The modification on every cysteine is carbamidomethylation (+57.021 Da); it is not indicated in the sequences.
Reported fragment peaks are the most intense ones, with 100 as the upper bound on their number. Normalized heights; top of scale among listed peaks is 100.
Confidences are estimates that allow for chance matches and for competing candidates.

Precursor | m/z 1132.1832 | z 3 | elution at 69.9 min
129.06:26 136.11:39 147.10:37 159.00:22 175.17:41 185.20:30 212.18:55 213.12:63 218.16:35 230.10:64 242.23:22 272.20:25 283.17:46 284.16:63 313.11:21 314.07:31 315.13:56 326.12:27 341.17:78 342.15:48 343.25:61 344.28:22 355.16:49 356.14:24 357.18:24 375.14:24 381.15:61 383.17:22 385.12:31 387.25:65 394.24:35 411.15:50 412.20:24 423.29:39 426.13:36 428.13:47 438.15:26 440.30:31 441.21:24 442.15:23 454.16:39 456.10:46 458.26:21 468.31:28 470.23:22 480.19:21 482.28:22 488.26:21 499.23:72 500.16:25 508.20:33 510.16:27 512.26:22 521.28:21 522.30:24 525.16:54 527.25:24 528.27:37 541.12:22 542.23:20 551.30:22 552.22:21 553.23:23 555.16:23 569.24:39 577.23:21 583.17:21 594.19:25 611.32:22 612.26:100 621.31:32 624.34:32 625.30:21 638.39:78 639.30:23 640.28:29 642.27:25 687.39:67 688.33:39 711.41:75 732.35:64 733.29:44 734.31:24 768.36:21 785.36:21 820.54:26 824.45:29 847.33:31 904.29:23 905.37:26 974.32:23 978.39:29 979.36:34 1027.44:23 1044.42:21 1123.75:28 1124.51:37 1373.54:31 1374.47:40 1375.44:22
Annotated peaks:
m/z 129.06: y1-H2O
m/z 136.11: imm Y
m/z 147.10: y1
m/z 218.16: y2
m/z 314.07: b3
m/z 381.15: y3
m/z 385.12: b4
m/z 438.15: b5-H2O
m/z 456.10: b5
m/z 510.16: y4-H2O
m/z 528.27: y4
m/z 551.30: b6-H2O
m/z 569.24: b6
m/z 687.39: y13^2
m/z 732.35: y6
m/z 785.36: b8
m/z 847.33: y7
m/z 904.29: y8
m/z 1044.42: b11
m/z 1373.54: y13
Leading candidate: TPDAALSETGTPDQPGQQNLPGGEEGDGFFYAK (90%)
Mods: none; Molecular formula: C147H216N38O55; Calculated mass: 3393.5273 Da; Error: +0.1 ppm; Share of listed intensity explained: 21%; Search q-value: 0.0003; Order taken from the database: T1-D3, S7-E8, T9-T11, P12-L20, P21-E25, G28-F29

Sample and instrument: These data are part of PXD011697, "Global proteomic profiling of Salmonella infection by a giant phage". Origin (species): Salmonella phage SPN3US. Sample conditions: material: cells; medium: M9CA medium with glucose. Protein digestion was performed with trypsin. Measured on Orbitrap Fusion Lumos. Low-resolution MS/MS; allow 0.5 m/z on fragment masses.